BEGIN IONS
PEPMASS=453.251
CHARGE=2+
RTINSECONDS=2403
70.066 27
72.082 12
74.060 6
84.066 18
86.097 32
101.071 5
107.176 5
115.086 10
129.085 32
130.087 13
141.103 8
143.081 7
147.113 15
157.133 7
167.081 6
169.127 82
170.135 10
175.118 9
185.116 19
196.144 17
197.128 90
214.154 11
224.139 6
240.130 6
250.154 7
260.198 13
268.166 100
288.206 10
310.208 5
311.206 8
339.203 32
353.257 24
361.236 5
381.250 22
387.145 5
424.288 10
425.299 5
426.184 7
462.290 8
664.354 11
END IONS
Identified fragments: y1 +K (147.113), y2 +L (260.198), y4 +TT (462.290), y6 +SD (664.354), y1-NH3 (130.087), b2-H2O (224.139), a1 (101.071), a2 (214.154), immonium T (74.060), immonium L/I (86.097)
First choice: QISDTTLK (near certain)
PTMs: none
Molecular formula: C38H68N10O15
Intensity explained: 16%
Bonds covered: 4 of 7
Protein match: Adapter protein MecA (mecA, Q04JY5)
Measured neutral mass: 904.487 Da
Residues the ladder does not order: Q1-I2, S3-D4

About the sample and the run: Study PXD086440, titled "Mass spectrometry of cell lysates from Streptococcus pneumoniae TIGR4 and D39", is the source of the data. Organisms in this study: Streptococcus pneumoniae TIGR4 and Streptococcus pneumoniae D39. Peptides were generated by digestion with trypsin. Acquired on Q Exactive HF.